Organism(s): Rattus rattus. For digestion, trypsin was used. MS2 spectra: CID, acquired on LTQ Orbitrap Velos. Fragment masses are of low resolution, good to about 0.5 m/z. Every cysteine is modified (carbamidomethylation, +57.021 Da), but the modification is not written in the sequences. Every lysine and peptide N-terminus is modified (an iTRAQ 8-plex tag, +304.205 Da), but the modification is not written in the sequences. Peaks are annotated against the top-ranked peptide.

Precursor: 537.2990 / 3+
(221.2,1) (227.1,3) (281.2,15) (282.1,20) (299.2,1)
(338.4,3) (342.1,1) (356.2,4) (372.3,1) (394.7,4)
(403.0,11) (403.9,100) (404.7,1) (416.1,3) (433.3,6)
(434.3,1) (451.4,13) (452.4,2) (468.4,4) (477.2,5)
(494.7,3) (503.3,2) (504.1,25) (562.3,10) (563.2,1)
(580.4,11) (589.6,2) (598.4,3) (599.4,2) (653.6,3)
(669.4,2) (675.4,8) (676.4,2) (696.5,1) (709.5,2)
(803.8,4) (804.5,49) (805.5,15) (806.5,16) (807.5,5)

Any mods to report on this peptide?
No, none to report.

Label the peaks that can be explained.
y1: 451.4
y2: 580.4
y4: 806.5
y4++: 403.9
y5++: 468.4
b2: 562.3
b3: 675.4
b4: 804.5
b4++: 403.0
y1 isotope: 452.4
b2 isotope: 563.2
b3 isotope: 676.4
b4 isotope: 805.5
y4 isotope: 807.5

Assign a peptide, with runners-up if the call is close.
QELEPEEK
Certainty: very strong, 99%